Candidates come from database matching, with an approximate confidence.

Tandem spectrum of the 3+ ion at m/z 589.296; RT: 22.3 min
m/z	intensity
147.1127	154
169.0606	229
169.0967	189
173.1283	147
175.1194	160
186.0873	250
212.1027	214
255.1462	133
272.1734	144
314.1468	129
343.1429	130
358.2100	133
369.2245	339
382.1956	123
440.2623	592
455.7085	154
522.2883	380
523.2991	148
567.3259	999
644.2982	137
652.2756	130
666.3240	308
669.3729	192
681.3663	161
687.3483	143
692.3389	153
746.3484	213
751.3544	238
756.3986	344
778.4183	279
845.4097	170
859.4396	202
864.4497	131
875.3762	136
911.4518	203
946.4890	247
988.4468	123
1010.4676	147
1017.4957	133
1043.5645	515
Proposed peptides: {"ISC[Carbamidomethyl]M[Oxidation]SKPPAPNPTPPR": "90%"}
Elemental formula: C75H124N22O23S2
Calculated monoisotopic mass: 1764.8651 Da
Backbone bonds with an ion: 7 of 15
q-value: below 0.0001
Species: Homo sapiens
Neutral mass: 1764.866 Da
Order not fixed by the main ion series: I1-K6, P7-A9, P12-T13
Labelled peaks:
mz,ion
175.12,y1
272.17,y2
369.22,y3
567.33,y5
681.37,y6
778.42,y7
1043.56,y10
522.29,y10^2
988.45,b9
255.15,y2-17
343.14,b3-18
173.13,a2

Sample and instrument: Species sampled: Homo sapiens. Recorded for this sample: strain: OSU-CLL; material: cells; treatment: alkyne-tagged analog 19; time: 2 h; extract: click-chemistry biotin azide streptavidin pull-down, tryptic digest. Proteins were proteolysed with trypsin. Spectra from Orbitrap Fusion Lumos, fragmentation method HCD.